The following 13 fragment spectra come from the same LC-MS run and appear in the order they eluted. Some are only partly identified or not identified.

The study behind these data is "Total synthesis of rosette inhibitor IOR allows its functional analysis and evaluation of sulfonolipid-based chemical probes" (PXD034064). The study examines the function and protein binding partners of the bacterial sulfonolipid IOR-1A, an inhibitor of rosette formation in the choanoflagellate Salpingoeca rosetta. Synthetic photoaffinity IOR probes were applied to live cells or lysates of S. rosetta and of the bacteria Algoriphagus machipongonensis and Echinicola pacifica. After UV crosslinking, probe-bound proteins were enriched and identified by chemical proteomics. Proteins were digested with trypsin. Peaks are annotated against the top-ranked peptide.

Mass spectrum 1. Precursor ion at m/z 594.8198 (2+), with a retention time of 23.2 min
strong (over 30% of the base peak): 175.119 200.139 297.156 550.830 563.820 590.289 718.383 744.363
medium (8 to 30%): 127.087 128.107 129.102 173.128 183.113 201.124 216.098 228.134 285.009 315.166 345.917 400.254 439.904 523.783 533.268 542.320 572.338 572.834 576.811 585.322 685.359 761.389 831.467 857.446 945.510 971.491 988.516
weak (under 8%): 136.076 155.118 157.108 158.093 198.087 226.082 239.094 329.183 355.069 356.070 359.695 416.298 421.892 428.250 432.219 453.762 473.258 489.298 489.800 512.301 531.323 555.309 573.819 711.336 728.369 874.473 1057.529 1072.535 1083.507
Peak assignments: 175.119: y1 +R, 432.219: y3 +QE, 533.268: y4 +T, 590.289: y5 +G, 761.389: y6 +K[Carbamyl], 874.473: y7 +I, 988.516: y8 +N, 201.124: b2 +VT, 315.166: b3 +N, 428.250: b4 +I, 157.108: y1-18, 158.093: y1-17, 744.363: y6-17, 857.446: y7-17, 971.491: y8-17, 1072.535: y9-17, 183.113: b2-18, 297.156: b3-18, 173.128: a2, 400.254: a4, 198.087: internal-TN-18, 200.139: internal-NI-28, 216.098: internal-TN, 228.134: internal-NI, 329.183: internal-TNI
Sequence: VTNIK[Carbamyl]GTQER (fairly confident)
Modifications: carbamylation on K5
Elemental formula: C48H85N17O18
Calculated monoisotopic mass: 1187.6258 Da
Share of listed intensity explained: 53%
Bond coverage: 7 of 9
Organism: Salpingoeca rosetta
Neutral mass: 1187.625 Da

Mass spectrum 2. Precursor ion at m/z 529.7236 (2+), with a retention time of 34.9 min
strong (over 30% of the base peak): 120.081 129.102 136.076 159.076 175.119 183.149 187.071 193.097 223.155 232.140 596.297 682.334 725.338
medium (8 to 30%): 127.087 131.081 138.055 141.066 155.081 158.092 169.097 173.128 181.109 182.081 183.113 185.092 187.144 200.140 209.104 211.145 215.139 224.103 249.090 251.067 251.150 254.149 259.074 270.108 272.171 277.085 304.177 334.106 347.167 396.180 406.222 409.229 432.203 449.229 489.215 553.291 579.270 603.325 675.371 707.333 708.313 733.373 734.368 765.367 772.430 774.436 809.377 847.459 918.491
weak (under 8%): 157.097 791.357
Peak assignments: 175.119: y1 +R, 449.229: y3 +CK[+43.0058], 596.297: y4 +F, 725.338: y5 +E, 187.071: b2 +DA, 334.106: b3 +M[+15.9949], 158.092: y1-17, 432.203: y3-17, 579.270: y4-17, 707.333: y5-18, 708.313: y5-17, 270.108: b3-64, 159.076: a2, 120.081: immonium F
Sequence: DAM[+15.9949]EFCK[+43.0058]R (tentative)
Neutral mass: 1057.433 Da

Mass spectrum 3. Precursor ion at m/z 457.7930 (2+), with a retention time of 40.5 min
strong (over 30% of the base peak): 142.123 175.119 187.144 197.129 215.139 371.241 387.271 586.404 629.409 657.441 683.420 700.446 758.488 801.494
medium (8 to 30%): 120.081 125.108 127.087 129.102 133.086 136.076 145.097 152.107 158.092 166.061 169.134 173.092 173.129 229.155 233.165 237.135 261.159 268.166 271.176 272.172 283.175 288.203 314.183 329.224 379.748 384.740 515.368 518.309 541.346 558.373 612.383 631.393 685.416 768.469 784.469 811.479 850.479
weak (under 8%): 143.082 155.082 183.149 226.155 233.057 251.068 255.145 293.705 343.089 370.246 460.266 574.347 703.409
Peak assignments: -
Sequence: unassigned
Neutral mass: 913.571 Da

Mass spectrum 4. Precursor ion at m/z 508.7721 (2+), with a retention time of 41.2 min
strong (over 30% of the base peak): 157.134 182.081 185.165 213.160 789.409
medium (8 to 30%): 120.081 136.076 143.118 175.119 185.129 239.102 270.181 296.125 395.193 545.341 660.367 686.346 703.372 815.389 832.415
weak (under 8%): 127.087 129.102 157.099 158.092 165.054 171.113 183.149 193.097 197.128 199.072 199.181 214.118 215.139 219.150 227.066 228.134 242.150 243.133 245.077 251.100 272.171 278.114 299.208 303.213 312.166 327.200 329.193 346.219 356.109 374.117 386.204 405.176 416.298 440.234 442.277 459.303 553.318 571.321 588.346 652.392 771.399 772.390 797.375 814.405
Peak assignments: 175.119: y1 +R, 346.219: y2 +K[Carbamyl], 459.303: y3 +L, 588.346: y4 +E, 703.372: y5 +D, 832.415: y6 +E, 185.129: b2 +AI, 158.092: y1-17, 329.193: y2-17, 442.277: y3-17, 571.321: y4-17, 686.346: y5-17, 814.405: y6-18, 815.389: y6-17, 157.134: a2, 356.109: internal-EDE-18, 374.117: internal-EDE
Sequence: AIEDELK[Carbamyl]R (fairly confident)
Modifications: carbamylation on K7
Elemental formula: C42H73N13O16
Calculated monoisotopic mass: 1015.5298 Da
Share of listed intensity explained: 35%
Bond coverage: 6 of 7
Organism: Salpingoeca rosetta
Neutral mass: 1015.530 Da

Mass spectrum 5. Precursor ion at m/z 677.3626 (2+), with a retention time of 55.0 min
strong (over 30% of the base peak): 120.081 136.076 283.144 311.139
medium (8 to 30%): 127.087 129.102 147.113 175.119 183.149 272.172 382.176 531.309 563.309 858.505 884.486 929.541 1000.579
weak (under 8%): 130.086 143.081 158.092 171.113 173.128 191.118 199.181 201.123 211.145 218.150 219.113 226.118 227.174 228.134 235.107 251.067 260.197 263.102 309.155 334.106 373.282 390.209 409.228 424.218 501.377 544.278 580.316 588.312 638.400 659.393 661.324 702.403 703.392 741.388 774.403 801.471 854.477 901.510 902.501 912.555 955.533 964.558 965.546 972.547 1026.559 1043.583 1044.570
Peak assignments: -
Sequence: no peptide assigned
Neutral mass: 1352.711 Da

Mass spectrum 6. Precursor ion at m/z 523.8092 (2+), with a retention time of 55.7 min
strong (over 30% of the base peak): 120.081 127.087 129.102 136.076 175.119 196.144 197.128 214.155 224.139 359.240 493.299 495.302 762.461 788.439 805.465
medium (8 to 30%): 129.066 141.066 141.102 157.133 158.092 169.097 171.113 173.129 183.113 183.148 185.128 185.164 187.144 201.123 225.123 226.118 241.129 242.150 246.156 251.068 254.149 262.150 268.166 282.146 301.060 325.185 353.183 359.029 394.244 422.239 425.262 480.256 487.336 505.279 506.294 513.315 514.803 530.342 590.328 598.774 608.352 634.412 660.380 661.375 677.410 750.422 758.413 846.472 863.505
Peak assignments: 175.119: y1 +R, 246.156: y2 +A, 359.240: y3 +L, 530.342: y4 +K[Carbamyl], 677.410: y5 +F, 805.465: y7 +GA, 242.150: b2 +QL, 158.092: y1-17, 513.315: y4-17, 660.380: y5-17, 788.439: y7-17, 224.139: b2-18, 225.123: b2-17, 282.146: b3-17, 353.183: b4-17, 214.155: a2, 514.803: prec-18^2, 120.081: immonium F
Sequence: QLGAFK[Carbamyl]LAR (fairly confident)
Modifications: carbamylation on K6
Elemental formula: C47H79N15O12
Calculated monoisotopic mass: 1045.6033 Da
Share of listed intensity explained: 38%
Bond coverage: 6 of 8
Organism: Salpingoeca rosetta
Neutral mass: 1045.604 Da

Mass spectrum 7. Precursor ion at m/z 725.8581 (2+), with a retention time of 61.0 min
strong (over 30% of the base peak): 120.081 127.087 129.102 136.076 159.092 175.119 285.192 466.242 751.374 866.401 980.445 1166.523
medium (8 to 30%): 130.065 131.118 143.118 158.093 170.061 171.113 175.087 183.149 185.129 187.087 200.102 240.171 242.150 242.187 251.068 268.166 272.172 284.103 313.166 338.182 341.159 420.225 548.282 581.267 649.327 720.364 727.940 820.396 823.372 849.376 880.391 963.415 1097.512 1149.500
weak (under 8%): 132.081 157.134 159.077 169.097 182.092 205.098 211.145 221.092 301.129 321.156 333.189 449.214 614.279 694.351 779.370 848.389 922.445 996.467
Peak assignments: 175.119: y1 +R, 338.182: y2 +Y, 466.242: y3 +Q, 581.267: y4 +D, 694.351: y5 +L, 751.374: y6 +G, 866.401: y7 +D, 980.445: y8 +N, 1166.523: y9 +W, 285.192: b2 +IK[Carbamyl], 158.093: y1-17, 321.156: y2-17, 449.214: y3-17, 848.389: y7-18, 849.376: y7-17, 963.415: y8-17, 1149.500: y9-17, 268.166: b2-17, 143.118: internal-GL-28, 171.113: internal-GL, 301.129: internal-WN, 136.076: immonium Y, 159.092: immonium W
Sequence: IK[Carbamyl]WNDGLDQYR (fairly confident)
Modifications: carbamylation on K2
Elemental formula: C64H95N19O20
Calculated monoisotopic mass: 1449.7001 Da
Share of listed intensity explained: 56%
Bond coverage: 9 of 10
Organism: Salpingoeca rosetta
Neutral mass: 1449.702 Da

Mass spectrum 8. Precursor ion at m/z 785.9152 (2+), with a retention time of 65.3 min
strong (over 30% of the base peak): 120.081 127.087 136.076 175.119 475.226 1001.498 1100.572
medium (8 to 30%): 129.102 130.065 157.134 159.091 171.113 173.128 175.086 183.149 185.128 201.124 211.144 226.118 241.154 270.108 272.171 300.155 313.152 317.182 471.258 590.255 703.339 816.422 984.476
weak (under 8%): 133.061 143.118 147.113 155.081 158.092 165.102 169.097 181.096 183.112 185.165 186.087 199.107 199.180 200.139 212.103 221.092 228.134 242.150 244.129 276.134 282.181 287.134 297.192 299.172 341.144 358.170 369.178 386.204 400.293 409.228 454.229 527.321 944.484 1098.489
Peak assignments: 175.119: y1 +R, 475.226: y4 +AND, 590.255: y5 +D, 703.339: y6 +L, 816.422: y7 +L, 944.484: y8 +Q, 1001.498: y9 +G, 1100.572: y10 +V, 185.128: b2 +LA, 300.155: b3 +D, 471.258: b4 +K[Carbamyl], 158.092: y1-17, 984.476: y9-17, 454.229: b4-17, 157.134: a2, 186.087: internal-GQ, 242.150: internal-QL, 287.134: internal-DK[Carbamyl], 299.172: internal-GQL, 358.170: internal-ADK[Carbamyl], 386.204: internal-DK[Carbamyl]V
Sequence: LADK[Carbamyl]VGQLLDANDR (fairly confident)
Modifications: carbamylation on K4
Elemental formula: C65H111N21O24
Calculated monoisotopic mass: 1569.8111 Da
Share of listed intensity explained: 46%
Bond coverage: 10 of 13
Organism: Salpingoeca rosetta
Neutral mass: 1569.816 Da

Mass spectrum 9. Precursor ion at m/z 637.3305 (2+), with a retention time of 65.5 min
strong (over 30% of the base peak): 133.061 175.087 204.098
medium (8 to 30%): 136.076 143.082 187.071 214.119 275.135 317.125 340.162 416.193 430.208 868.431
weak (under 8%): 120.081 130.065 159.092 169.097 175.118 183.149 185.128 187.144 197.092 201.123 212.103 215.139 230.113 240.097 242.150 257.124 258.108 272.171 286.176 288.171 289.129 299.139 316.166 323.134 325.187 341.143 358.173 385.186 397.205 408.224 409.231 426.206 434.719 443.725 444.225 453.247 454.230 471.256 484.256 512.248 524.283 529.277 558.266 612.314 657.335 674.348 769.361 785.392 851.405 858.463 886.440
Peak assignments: -
Sequence: unknown
Neutral mass: 1272.646 Da

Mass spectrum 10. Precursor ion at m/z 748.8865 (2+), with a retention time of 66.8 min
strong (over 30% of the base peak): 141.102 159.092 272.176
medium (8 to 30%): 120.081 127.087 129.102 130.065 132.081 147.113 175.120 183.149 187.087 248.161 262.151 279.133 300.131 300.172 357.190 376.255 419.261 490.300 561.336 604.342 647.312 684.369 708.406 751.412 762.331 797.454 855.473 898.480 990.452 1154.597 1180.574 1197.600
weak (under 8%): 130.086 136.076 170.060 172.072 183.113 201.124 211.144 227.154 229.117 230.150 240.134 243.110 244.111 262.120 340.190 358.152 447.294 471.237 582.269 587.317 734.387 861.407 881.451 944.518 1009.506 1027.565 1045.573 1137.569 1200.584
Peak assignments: 147.113: y1 +K, 248.161: y2 +T, 419.261: y3 +K[Carbamyl], 490.300: y4 +A, 604.342: y5 +N, 751.412: y6 +F, 898.480: y7 +F, 1197.600: y10 +GNQ, 300.172: b2 +LW, 357.190: b3 +G, 471.237: b4 +N, 129.102: y1-18, 130.086: y1-17, 230.150: y2-18, 587.317: y5-17, 734.387: y6-17, 881.451: y7-17, 1009.506: y8-17, 1180.574: y10-17, 582.269: b5-17, 990.452: b8-17, 272.176: a2, 300.131: internal-GNQ, 358.152: internal-WGN, 120.081: immonium F, 159.092: immonium W
Sequence: LWGNQFFNAK[Carbamyl]TK (fairly confident)
Modifications: carbamylation on K10
Elemental formula: C70H101N19O18
Calculated monoisotopic mass: 1495.7572 Da
Share of listed intensity explained: 43%
Bond coverage: 10 of 11
Organism: Salpingoeca rosetta
Neutral mass: 1495.758 Da

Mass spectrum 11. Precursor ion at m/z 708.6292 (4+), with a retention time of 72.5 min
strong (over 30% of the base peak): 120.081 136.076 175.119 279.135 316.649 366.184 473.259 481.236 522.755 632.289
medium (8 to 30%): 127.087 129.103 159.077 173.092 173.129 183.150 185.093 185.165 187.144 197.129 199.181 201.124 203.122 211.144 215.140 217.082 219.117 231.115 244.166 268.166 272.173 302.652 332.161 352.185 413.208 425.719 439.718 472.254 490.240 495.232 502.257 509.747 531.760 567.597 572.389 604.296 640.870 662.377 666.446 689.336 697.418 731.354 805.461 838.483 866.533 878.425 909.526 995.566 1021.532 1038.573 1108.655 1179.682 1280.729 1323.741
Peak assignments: -
Sequence: none found
Neutral mass: 2830.488 Da

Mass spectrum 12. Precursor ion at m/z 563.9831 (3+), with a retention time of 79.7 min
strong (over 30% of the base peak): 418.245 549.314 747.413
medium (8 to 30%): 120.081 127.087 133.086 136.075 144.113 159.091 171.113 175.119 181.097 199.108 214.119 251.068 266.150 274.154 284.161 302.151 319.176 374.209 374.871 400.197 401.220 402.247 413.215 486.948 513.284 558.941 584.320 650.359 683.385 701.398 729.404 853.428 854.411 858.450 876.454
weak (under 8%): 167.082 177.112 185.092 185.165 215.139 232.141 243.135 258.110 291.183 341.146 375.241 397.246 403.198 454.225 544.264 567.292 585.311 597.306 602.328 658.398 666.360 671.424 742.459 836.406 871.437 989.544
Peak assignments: 175.119: y1 +R, 232.141: y2 +G, 402.247: y4 +GL, 549.314: y5 +F, 650.359: y6 +T, 747.413: y7 +P, 374.209: y7^2, 876.454: y8 +E, 989.544: y9 +I, 319.176: b2 +K[Carbamyl]F, 418.245: b3 +V, 602.328: b5 +PS, 701.398: b6 +V, 729.404: y7-18, 858.450: y8-18, 302.151: b2-17, 401.220: b3-17, 584.320: b5-18, 683.385: b6-18, 144.113: a1, 291.183: a2, 167.082: internal-PS-18, 171.113: internal-GL, 181.097: internal-PT-18, 185.092: internal-PS, 199.108: internal-PT, 215.139: internal-IE-28, 243.135: internal-IE, 266.150: internal-VPS-18, 284.161: internal-VPS, 397.246: internal-PSVI, 403.198: internal-PTFG, 120.081: immonium F
Sequence: K[Carbamyl]FVPSVIEPTFGLGR (tentative) / [Carbamyl]-KFVPSVIEPTFGLGR (doubtful)
Localization is not certain.
Organism: Salpingoeca rosetta
Neutral mass: 1688.927 Da

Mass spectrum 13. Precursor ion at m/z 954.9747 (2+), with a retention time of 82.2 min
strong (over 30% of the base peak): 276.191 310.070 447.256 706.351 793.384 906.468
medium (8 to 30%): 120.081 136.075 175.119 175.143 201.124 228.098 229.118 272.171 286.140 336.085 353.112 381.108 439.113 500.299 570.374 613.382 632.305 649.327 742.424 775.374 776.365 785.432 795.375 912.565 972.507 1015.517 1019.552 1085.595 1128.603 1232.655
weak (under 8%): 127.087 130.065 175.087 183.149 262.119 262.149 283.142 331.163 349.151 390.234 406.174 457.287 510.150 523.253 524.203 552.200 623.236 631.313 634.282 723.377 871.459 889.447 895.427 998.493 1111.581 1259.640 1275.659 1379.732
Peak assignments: -
Sequence: not identified
Neutral mass: 1907.935 Da